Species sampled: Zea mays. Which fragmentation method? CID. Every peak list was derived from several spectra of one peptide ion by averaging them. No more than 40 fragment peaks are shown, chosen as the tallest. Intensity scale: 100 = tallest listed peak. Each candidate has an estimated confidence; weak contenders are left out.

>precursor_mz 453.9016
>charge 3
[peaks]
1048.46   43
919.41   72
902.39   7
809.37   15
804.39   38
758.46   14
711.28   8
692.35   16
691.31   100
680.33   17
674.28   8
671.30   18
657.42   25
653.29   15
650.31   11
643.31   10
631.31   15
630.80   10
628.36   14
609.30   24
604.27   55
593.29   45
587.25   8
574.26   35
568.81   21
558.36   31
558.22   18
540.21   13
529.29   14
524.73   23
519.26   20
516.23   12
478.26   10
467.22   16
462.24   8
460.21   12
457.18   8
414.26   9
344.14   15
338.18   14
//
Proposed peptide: VLVEDISHEYR (99%)
Elemental formula: C60H94N16O20 | Intensity explained: 62% | Bonds covered: 10 of 10 | Order not fixed by the main ion series: none
Assigned peaks: y2 at 338.18, y3 at 467.22, y4 at 604.27, y5 at 691.31, y6 at 804.39, y7 at 919.41, y7(2+) at 460.21, y8 at 1048.46, y8(2+) at 524.73, y9(2+) at 574.26, y10(2+) at 630.80, b10(2+) at 593.29, y4-NH3 at 587.25, y5-NH3 at 674.28, y7-NH3 at 902.39, precursor(2+) at 680.33, internal VED at 344.14, y10(2+) 13C at 631.31